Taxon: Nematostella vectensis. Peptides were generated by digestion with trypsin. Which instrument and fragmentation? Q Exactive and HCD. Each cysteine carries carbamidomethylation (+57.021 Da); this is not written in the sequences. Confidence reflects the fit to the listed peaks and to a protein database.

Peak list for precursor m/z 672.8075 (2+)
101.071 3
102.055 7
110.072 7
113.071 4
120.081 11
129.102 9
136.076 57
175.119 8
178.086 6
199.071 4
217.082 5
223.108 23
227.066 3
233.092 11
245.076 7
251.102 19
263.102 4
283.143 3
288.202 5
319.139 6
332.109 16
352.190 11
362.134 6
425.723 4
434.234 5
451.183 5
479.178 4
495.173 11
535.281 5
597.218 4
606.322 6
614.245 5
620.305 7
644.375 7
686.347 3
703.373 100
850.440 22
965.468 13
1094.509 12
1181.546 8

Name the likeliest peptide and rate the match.
YSEDFPATSTAR
Chance of being right: 99%

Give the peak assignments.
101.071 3 ?
102.055 7 immonium E
110.072 7 ?
113.071 4 ?
120.081 11 immonium F
129.102 9 ?
136.076 57 immonium Y
175.119 8 y_1
178.086 6 ?
199.071 4 int. SE-H2O
217.082 5 int. SE
223.108 23 a_2
227.066 3 int. ED-H2O
233.092 11 b_2-H2O
245.076 7 int. ED
251.102 19 b_2
263.102 4 int. DF
283.143 3 ?
288.202 5 ?
319.139 6 ?
332.109 16 int. SED
352.190 11 y_7++
362.134 6 b_3-H2O
425.723 4 y_8++
434.234 5 y_4
451.183 5 ?
479.178 4 int. SEDF
495.173 11 b_4
535.281 5 y_5
597.218 4 ?
606.322 6 y_6
614.245 5 ?
620.305 7 ?
644.375 7 ?
686.347 3 y_7-NH3
703.373 100 y_7
850.440 22 y_8
965.468 13 y_9
1094.509 12 y_10
1181.546 8 y_11

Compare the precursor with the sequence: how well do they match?
The deviation from the calculated m/z of 672.8070 is +0.8 ppm.

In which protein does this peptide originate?
Calx-beta domain-containing protein (NEMVEDRAFT_v1g246781, A7SQL7), residues 383 to 394.